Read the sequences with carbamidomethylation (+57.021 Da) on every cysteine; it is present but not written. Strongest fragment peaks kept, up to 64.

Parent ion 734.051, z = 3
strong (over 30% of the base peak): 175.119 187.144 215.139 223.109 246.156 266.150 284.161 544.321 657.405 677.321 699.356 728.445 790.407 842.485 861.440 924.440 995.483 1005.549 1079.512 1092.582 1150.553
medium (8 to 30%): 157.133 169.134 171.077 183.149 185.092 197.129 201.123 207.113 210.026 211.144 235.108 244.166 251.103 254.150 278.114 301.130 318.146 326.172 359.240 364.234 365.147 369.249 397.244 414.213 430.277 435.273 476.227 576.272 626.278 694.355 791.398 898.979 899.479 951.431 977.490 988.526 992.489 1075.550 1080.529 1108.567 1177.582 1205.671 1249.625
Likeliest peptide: LLHASGDTEALSYNALNAIAR - confident, 99%
Modifications: none | Chemical formula: C95H154N28O32 | Theoretical neutral mass: 2199.1284 Da | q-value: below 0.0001 | Taxon: Leishmania tarentolae | Precursor neutral mass: 2199.131 Da | Order taken from the database: L1-H3, S5-D7, T8-E9
Fragment annotation:
175.12 → y(1)
246.16 → y(2)
359.24 → y(3)
430.28 → y(4)
544.32 → y(5)
657.41 → y(6)
728.45 → y(7)
842.49 → y(8)
1005.55 → y(9)
1092.58 → y(10)
1205.67 → y(11)
364.23 → b(3)
435.27 → b(4)
694.36 → b(7)
924.44 → b(9)
995.48 → b(10)
1108.57 → b(11)
988.53 → y(9)-NH3
1075.55 → y(10)-NH3
1177.58 → b(12)-H2O
201.12 → int LS
223.11 → int SY-CO
251.10 → int SY
278.11 → int YN
365.15 → int SYN
Looks chimeric with: RNWLEHDVASMALTSQDAR/3 at m/z 734.03, with y(5) 576.27, y(6) 677.32, b(5) 699.36, y(7) 790.41, y(8) 861.44, y(9) 992.49, y(10) 1079.51, y(11) 1150.55, y(12) 1249.63

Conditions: Species listed for the study: Leishmania tarentolae and Trypanosoma cruzi cruzi. The protein sample was treated with trypsin for digestion. Acquisition details: instrument Q Exactive, fragmentation HCD.